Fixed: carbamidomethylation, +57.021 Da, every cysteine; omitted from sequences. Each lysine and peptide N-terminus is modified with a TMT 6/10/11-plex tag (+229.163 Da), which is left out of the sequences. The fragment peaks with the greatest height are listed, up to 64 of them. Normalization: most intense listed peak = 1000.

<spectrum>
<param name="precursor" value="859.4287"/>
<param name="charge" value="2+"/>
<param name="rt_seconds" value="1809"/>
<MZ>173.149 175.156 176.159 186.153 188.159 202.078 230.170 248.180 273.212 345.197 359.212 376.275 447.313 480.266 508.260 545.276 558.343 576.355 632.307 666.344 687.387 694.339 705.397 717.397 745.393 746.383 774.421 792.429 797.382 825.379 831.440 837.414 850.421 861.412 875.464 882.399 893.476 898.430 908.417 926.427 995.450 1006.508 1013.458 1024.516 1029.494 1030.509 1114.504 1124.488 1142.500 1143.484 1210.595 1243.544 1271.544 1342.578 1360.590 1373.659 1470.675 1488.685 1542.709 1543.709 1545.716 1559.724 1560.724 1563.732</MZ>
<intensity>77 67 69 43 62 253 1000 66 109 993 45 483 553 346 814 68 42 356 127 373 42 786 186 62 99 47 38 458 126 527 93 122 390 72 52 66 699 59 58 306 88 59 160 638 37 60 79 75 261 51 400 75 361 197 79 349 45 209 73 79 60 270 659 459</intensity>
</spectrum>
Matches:
1) DYWMTSEEAK 0.99
Mods: only the fixed ones
Monoisotopic mass: 1716.8435 Da
Bond coverage: 9 of 9
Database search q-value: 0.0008
Measured neutral mass: 1716.843 Da
Explained peaks: 376.275 is y1 +K, 447.313 is y2 +A, 576.355 is y3 +E, 705.397 is y4 +E, 792.429 is y5 +S, 893.476 is y6 +T, 1024.516 is y7 +M, 1210.595 is y8 +W, 1373.659 is y9 +Y, 345.197 is b1 +D, 508.260 is b2 +Y, 694.339 is b3 +W, 825.379 is b4 +M, 926.427 is b5 +T, 1013.458 is b6 +S, 1142.500 is b7 +E, 1271.544 is b8 +E, 1342.578 is b9 +A, 558.343 is y3-H2O, 687.387 is y4-H2O, 774.421 is y5-H2O, 875.464 is y6-H2O, 1006.508 is y7-H2O, 908.417 is b5-H2O, 995.450 is b6-H2O, 1124.488 is b7-H2O, 480.266 is a2, 666.344 is a3, 797.382 is a4, 898.430 is a5, 1114.504 is a7, 1243.544 is a8, 850.421 is prec-H2O^2, 230.170 is cleaved tag

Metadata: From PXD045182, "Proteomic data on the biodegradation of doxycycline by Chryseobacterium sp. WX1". Biological source: Chryseobacterium sp. P567. Recorded for this sample: strain: WX1; material: cells; time: 24 h; medium: doxycycline degradation medium. Proteolytic enzyme: trypsin. MS/MS on Orbitrap Exploris 480, fragmentation by HCD.